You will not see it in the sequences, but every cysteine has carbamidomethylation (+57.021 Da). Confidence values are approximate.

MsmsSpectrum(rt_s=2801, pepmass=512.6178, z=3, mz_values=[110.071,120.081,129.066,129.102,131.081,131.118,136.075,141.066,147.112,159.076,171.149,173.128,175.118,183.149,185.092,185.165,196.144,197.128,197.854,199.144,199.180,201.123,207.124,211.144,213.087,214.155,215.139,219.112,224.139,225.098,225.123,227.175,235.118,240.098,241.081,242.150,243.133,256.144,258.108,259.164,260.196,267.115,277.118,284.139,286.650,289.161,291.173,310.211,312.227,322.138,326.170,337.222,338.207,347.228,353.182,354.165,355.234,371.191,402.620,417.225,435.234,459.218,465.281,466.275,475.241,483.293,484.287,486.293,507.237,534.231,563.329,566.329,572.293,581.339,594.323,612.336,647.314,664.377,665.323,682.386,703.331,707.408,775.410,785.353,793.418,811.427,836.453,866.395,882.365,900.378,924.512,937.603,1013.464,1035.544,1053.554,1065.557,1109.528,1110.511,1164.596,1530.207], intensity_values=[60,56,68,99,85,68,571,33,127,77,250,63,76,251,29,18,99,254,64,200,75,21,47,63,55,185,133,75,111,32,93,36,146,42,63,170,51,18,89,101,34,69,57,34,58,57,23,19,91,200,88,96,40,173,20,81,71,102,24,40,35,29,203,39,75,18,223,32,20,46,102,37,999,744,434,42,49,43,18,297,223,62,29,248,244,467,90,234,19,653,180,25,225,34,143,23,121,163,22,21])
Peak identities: {"147.112": "y1 +K", "260.196": "y2 +L", "347.228": "y3 +S", "484.287": "y4 +H", "581.339": "y5 +P", "291.173": "y5(2+)", "682.386": "y6 +T", "811.427": "y7 +E", "924.512": "y8 +I", "1053.554": "y9 +E", "242.150": "b2 +QL", "355.234": "b3 +L", "483.293": "b4 +Q", "612.336": "b5 +E", "129.102": "y1-H2O", "466.275": "y4-H2O", "563.329": "y5-H2O", "664.377": "y6-H2O", "793.418": "y7-H2O", "1164.596": "y10-NH3", "224.139": "b2-H2O", "225.123": "b2-NH3", "337.222": "b3-H2O", "338.207": "b3-NH3", "465.281": "b4-H2O", "594.323": "b5-H2O", "707.408": "b6-H2O", "836.453": "b7-H2O", "214.155": "a2", "353.182": "int LQE-H2O", "371.191": "int LQE", "435.234": "int PHSL", "110.071": "Imm-H"}
Candidates:
#1 QLLQEIETPHSLK [0.99]
PTMs: none; Formula: C68H114N18O22; Theoretical neutral mass: 1534.8355 Da; Precursor mass error: -2.6 ppm; Explained intensity: 39%; Bond coverage: 11 of 12; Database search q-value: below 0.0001
Likely co-fragmented peptide: SAYMPWGGR, charge 2, m/z 512.74; its peaks: b2 159.076, y1 175.118, y3 289.161, b3 322.138, y4 475.241, y5 572.293, y6 703.331, y7 866.395

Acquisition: The sample was taken from Schistosoma mansoni. Proteolysis: trypsin. Instrument used: Q Exactive HF.